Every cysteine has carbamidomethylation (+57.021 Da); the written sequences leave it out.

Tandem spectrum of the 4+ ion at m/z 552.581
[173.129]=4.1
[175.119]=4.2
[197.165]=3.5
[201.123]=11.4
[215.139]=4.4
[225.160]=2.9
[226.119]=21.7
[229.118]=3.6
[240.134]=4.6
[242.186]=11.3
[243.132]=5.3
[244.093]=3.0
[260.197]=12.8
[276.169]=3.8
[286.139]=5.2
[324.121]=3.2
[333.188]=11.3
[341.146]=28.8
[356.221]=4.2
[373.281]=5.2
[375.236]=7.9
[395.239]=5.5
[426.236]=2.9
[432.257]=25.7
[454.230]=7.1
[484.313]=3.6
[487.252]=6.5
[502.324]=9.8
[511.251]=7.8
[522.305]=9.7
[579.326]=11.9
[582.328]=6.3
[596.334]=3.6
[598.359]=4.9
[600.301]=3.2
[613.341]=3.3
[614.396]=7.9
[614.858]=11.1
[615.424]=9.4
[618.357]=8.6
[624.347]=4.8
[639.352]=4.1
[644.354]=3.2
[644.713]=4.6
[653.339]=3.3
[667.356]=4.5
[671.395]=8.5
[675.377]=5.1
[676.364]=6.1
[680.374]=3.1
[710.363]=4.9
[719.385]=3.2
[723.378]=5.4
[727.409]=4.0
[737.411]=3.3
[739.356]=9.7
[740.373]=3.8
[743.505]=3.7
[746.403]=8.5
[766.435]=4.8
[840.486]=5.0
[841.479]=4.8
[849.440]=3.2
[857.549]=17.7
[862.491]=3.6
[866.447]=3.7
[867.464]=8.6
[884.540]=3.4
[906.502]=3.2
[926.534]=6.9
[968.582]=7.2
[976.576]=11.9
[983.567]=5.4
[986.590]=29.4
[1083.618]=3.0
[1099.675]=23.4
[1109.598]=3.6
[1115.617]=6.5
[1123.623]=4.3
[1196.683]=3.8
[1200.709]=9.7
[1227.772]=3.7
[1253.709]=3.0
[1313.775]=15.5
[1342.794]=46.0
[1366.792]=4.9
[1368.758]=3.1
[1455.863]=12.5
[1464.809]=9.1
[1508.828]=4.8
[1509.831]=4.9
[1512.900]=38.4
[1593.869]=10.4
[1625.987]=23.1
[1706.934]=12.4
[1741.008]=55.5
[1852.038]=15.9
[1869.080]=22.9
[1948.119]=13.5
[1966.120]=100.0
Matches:
1. LKPQDLGIDKIENKLEILK, high
Elemental formula: C100H175N25O30
Calculated mass: 2206.2937 Da
Cleavages seen: 14 of 18
Protein: Probable electron transfer flavoprotein subunit beta (CAALFM_CR09510CA, A0A1D8PTZ6)
Order taken from the database: L1-K2, G7-I8, K14-L15, L18-K19
Assignments:
mz,ion
201.12,int. DL-CO
215.14,int. IE-CO
225.16,b2-NH3
226.12,int. PQ
229.12,int. DL
242.19,b2
243.13,int. IE
244.09,int. QD
260.20,y2
286.14,int. DLG
341.15,int. PQD
356.22,int. LEI
373.28,y3
454.23,int. PQDL
484.31,y4-H2O
502.32,y4
511.25,int. PQDLG
582.33,b5
614.40,y10(2+)
743.51,y6
857.55,y7
862.49,y15-NH3(2+)
926.53,y16-NH3(2+)
968.58,y8-H2O
983.57,y17(2+)
986.59,y8
1099.68,y9
1227.77,y10
1342.79,y11
1464.81,b13
1512.90,y13
1625.99,y14
1741.01,y15
1852.04,y16-NH3
1869.08,y16
1948.12,b17
1966.12,y17

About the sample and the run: Origin (species): Candida albicans. Digestion was done with trypsin. Spectra from Q Exactive.